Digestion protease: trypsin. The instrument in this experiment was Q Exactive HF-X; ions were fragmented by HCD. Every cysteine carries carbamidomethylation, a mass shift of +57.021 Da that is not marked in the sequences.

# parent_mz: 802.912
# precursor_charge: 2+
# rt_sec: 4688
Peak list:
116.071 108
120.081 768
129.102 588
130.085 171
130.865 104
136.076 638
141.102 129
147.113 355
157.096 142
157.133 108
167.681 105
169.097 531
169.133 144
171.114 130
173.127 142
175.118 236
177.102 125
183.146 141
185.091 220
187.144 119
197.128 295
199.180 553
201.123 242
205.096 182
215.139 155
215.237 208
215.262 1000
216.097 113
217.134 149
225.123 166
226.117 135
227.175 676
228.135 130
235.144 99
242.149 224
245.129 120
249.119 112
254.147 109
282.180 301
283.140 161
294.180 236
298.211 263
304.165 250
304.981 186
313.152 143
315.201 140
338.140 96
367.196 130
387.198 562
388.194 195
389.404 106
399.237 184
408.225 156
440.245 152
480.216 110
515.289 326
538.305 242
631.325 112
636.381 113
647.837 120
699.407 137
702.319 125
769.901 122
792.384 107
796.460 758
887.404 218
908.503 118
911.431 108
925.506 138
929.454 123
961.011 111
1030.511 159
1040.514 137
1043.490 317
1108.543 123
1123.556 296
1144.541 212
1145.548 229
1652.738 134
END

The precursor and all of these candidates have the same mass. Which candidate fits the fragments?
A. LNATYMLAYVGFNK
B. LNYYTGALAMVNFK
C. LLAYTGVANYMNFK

Candidate C. Per candidate, the matched b and y ions number 3 for A, 4 for B and 9 for C.

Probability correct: 99%
Annotated peaks:
120.081,immonium F
129.102,y1-H2O
130.085,y1-NH3
136.076,immonium Y
147.113,y1
199.180,a2
227.175,b2
228.135,int GVA
294.180,y2
298.211,b3
408.225,y3
702.319,y5
887.404,y7
1043.490,y9
1144.541,y10
1145.548,y10 13C